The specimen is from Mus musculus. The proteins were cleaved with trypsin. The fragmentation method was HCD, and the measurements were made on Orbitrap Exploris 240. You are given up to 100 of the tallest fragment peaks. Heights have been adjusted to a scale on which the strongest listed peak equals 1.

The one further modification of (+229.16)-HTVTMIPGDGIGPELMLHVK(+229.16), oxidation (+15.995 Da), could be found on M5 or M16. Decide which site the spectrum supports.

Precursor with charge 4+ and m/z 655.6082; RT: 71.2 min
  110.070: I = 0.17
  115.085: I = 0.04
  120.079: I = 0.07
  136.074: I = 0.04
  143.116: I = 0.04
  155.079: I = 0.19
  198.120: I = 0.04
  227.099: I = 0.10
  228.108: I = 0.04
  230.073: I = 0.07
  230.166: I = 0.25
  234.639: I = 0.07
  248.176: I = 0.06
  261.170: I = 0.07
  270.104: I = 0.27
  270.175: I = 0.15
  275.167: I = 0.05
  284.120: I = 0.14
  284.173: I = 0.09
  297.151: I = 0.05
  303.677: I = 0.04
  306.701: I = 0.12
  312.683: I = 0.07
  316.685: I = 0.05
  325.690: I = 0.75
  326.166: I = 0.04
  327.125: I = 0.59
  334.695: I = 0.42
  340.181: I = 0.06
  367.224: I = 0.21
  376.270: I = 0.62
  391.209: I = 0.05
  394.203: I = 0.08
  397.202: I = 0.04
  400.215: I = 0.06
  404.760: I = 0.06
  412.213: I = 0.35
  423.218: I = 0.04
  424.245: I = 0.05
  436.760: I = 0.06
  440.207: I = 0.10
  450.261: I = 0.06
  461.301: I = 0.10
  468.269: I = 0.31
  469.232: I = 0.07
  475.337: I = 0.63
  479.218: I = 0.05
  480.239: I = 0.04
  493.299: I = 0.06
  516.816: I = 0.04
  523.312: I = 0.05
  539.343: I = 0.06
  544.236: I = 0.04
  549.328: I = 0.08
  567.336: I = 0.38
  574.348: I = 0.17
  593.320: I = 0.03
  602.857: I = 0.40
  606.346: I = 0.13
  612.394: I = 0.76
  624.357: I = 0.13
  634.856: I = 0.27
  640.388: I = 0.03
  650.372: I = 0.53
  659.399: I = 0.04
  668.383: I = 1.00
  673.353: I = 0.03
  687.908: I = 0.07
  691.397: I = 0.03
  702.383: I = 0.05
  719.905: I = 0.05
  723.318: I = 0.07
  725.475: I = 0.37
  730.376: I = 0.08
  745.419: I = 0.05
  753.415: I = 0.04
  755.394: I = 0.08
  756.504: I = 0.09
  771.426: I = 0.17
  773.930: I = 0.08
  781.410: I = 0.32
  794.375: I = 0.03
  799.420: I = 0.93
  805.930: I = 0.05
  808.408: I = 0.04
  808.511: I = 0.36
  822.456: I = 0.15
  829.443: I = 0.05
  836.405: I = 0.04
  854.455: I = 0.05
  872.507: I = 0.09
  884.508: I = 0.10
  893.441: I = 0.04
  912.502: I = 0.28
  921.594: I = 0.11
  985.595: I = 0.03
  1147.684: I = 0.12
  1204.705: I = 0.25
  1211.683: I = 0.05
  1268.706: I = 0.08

Checked against y9++ at 634.856, b5 at 799.420 and b6 at 912.502: M16 fits, no fit for M5. Localized to M16: (+229.16)-HTVTMIPGDGIGPELM(+15.99)LHVK(+229.16).

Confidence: secure, 99%
Annotated peaks:
* 376.270 = y1
* 475.337 = y2
* 612.394 = y3
* 306.701 = y3++
* 725.475 = y4
* 872.507 = y5
* 436.760 = y5++
* 985.595 = y6
* 493.299 = y6++
* 1211.683 = y8
* 606.346 = y8++
* 1268.706 = y9
* 634.856 = y9++
* 691.397 = y10++
* 719.905 = y11++
* 805.930 = y13++
* 854.455 = y14++
* 367.224 = b1
* 468.269 = b2
* 234.639 = b2++
* 567.336 = b3
* 284.173 = b3++
* 668.383 = b4
* 334.695 = b4++
* 799.420 = b5
* 400.215 = b5++
* 912.502 = b6
* 808.511 = y5-CH4SO
* 404.760 = y5-CH4SO++
* 921.594 = y6-CH4SO
* 461.301 = y6-CH4SO++
* 1147.684 = y8-CH4SO
* 574.348 = y8-CH4SO++
* 1204.705 = y9-CH4SO
* 602.857 = y9-CH4SO++
* 659.399 = y10-CH4SO++
* 687.908 = y11-CH4SO++
* 773.930 = y13-CH4SO++
* 822.456 = y14-CH4SO++
* 450.261 = b2-H2O
* 549.328 = b3-H2O
* 275.167 = b3-H2O++
* 650.372 = b4-H2O
* 325.690 = b4-H2O++
* 781.410 = b5-H2O
* 391.209 = b5-H2O++
* 539.343 = a3
* 640.388 = a4
* 771.426 = a5
* 884.508 = a6
* 155.079 = PG internal
* 227.099 = PE internal
* 230.073 = GDG internal
* 270.104 = PGD internal
* 284.120 = GPE internal
* 327.125 = PGDG internal
* 340.181 = PEL internal
* 397.202 = IGPE internal
* 440.207 = PGDGI internal
* 110.070 = imm H
* 230.166 = tag ion